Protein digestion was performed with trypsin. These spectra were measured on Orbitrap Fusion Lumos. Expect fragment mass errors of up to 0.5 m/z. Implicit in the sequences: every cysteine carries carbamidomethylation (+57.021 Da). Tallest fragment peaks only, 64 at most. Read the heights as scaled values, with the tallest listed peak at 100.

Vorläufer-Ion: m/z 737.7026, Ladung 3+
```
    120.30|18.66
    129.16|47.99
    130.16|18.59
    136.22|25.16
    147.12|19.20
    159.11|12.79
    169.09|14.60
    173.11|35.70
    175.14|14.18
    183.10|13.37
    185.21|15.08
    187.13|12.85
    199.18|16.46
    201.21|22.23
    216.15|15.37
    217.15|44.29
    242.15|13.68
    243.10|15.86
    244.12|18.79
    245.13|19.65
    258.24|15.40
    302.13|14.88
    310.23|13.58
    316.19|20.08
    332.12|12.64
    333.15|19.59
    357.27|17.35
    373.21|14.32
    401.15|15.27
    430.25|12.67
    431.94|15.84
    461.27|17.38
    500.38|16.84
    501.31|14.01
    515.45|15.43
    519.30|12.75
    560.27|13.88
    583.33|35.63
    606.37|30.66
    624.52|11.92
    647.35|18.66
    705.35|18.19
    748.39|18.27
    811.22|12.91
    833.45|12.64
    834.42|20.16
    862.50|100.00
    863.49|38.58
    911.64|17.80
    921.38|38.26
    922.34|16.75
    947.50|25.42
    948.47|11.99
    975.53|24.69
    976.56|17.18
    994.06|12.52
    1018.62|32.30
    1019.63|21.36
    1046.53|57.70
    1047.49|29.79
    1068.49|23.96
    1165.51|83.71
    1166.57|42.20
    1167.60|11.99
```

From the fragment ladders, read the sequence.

Precursor m/z = 737.7026, charge = 3+, neutral mass = 2210.086 Da.

Here is the y series, read from the C-terminus and starting from water plus a proton (19.018):
y1 147.12: +128.10 = K/Q
y 333.15: +186.03 = a mass that would fit W, or A + D, or E + G, or S + V
y 519.30: +186.15 = a mass that would fit W, or A + D, or E + G, or S + V
y 606.37: +87.07 = S
y 705.35: +98.98 = V
y 834.42: +129.07 = E
y 921.38: +86.96 = S
y 1068.49: +147.11 = F
y 1165.51: +97.02 = P
Going from the last y ion to the whole peptide (MH+): 1045.58 = residues not identified by this step

The b series is read from the N-terminus and starts from a proton (1.007):
b 500.38: +499.37 = residues not identified by this step
b 647.35: +146.97 = F
b 748.39: +101.04 = T
b 862.50: +114.11 = N
b 975.53: +113.03 = L/I
b 1046.53: +71.00 = A

That gives {499.37}FTNLAPFSEVS{186.15}{186.03}(K/Q); these steps do not settle the rest. Any L could be I.

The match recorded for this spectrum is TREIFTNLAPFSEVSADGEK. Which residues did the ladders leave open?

499.37: TREI, 499.275 by calculation
186.15: AD, 186.064 by calculation
186.03: GE, 186.064 by calculation
Calculated mass 2210.086 Da; observed 2210.086 Da.

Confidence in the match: very strong
Peak identities: {"y1": 147.12, "y3": 333.15, "y5": 519.30, "y6": 606.37, "y7": 705.35, "y8": 834.42, "y9": 921.38, "y9(2+)": 461.27, "y10": 1068.49, "y11": 1165.51, "y11(2+)": 583.33, "b4": 500.38, "b5": 647.35, "b6": 748.39, "b7": 862.50, "b7(2+)": 431.94, "b8": 975.53, "b9": 1046.53, "y1-H2O": 129.16, "y3-NH3": 316.19, "a8": 947.50, "a9": 1018.62, "b2 or y2-H2O": 258.24, "b7 13C": 863.49, "y9 13C": 922.34, "b8 13C": 976.56, "b9 13C": 1047.49, "y11 13C": 1166.57}